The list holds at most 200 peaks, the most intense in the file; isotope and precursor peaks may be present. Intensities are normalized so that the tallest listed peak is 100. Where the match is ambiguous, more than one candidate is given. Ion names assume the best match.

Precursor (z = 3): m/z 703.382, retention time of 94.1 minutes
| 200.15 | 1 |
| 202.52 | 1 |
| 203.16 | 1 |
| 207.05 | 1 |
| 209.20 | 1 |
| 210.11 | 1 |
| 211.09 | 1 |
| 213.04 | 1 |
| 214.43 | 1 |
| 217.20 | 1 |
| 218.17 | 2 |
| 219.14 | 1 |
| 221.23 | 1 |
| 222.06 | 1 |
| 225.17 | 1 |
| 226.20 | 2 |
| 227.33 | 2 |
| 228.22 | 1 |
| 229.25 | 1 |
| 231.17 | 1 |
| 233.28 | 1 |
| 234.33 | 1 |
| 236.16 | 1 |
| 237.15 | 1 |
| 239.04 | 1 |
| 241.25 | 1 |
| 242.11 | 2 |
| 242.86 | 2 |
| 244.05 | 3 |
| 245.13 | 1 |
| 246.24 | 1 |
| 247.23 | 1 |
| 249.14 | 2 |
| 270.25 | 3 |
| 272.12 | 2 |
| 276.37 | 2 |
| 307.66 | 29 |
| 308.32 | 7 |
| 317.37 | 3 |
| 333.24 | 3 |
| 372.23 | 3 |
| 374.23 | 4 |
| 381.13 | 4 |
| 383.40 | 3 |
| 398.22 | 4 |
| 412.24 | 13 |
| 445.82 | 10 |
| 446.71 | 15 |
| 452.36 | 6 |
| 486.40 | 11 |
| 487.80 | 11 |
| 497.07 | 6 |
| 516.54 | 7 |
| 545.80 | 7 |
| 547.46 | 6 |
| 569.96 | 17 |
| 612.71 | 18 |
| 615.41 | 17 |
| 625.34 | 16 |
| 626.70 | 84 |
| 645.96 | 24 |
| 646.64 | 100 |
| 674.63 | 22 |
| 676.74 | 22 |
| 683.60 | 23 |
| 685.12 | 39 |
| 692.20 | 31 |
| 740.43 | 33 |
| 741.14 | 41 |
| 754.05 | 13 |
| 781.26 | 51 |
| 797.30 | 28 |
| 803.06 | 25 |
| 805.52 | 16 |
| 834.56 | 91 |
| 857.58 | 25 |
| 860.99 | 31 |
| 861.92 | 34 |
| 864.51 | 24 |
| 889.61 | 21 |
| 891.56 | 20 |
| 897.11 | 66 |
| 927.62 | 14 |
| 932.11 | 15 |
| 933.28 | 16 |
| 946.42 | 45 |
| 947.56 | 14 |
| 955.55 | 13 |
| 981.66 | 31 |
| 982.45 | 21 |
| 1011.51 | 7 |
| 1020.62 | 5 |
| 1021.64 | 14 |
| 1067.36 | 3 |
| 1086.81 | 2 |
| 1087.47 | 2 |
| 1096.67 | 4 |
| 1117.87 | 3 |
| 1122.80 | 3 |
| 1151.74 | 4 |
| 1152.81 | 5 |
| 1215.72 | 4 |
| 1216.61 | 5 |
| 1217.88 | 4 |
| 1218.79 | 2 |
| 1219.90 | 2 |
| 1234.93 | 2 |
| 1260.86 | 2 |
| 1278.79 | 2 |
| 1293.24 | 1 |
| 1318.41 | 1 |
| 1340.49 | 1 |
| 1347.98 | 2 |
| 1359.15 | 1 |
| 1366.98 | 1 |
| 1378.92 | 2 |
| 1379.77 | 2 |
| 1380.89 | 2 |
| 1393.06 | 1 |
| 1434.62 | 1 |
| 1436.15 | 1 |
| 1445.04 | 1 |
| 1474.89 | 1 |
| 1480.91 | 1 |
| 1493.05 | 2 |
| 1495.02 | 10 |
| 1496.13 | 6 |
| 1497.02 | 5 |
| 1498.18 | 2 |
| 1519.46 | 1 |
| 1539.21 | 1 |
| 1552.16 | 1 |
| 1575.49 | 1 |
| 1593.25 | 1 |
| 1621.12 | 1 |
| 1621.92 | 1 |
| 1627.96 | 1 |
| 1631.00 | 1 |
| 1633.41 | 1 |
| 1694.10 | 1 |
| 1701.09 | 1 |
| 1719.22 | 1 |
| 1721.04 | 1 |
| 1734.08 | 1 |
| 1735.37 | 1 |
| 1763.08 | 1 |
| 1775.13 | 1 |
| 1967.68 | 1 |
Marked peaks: 317.37 y_3, 516.54 y_5, 857.58 y_8, 1117.87 y_10, 1495.02 y_13, 805.52 y_14(2+), 933.28 y_16(2+), 244.05 b_2, 307.66 b_5(2+), 445.82 b_7(2+), 569.96 b_9(2+), 626.70 b_10(2+), 740.43 b_12(2+), 797.30 b_13(2+), 860.99 b_14(2+), 946.42 b_16(2+), 981.66 b_17(2+), 372.23 a_3, 674.63 y_12(2+) or y_17(3+), 1496.13 y_13 iso1
Sequence: SRRVDFETFLPMLQAVAK
Confidence in the match: 98%
Other possibilities: none close
Formula: C95H154N26O26S
Share of listed intensity explained: 30%
Observed mass: 2107.124 Da
Residues the ladder does not order: S1-R2, R3-V4, F6-E7, P11-M12

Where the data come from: Proteolytic enzyme: trypsin. Fragments were measured at unit resolution, so match them within 0.5 m/z.